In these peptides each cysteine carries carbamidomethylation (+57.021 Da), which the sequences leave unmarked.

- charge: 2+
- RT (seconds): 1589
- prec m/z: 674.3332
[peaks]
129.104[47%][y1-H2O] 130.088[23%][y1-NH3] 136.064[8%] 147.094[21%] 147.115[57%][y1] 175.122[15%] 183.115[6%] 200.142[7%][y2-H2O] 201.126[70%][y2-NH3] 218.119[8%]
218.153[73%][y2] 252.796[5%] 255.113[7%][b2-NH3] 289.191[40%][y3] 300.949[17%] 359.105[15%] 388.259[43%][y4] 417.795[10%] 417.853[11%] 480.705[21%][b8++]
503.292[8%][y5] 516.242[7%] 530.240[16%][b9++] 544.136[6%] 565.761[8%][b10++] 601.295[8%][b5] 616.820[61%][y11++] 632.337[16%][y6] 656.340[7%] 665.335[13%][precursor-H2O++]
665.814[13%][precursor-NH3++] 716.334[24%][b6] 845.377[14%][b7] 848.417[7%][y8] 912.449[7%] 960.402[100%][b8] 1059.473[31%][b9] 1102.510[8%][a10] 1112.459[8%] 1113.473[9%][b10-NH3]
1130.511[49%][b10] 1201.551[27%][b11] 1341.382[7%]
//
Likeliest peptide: DREVTDEDVAAK 99%
PTMs: none; Elemental formula: C54H90N16O24; Calculated mass: 1346.6314 Da; Precursor mass error: +15.2 ppm; Source protein: Trigger factor (tig, A0AAW9JRS1); Species: Carnobacterium maltaromaticum; Measured neutral mass: 1346.652 Da; Cleavage: one end was not made by the enzyme

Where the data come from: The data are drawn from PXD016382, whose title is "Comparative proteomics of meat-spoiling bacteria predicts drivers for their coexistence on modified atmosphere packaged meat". Conditions of this sample: material: bacterial cells; medium: meat simulation medium; time: exponential growth phase. Enzyme used for proteolysis: trypsin. Note that the data were acquired on Q Exactive HF-X with HCD fragmentation.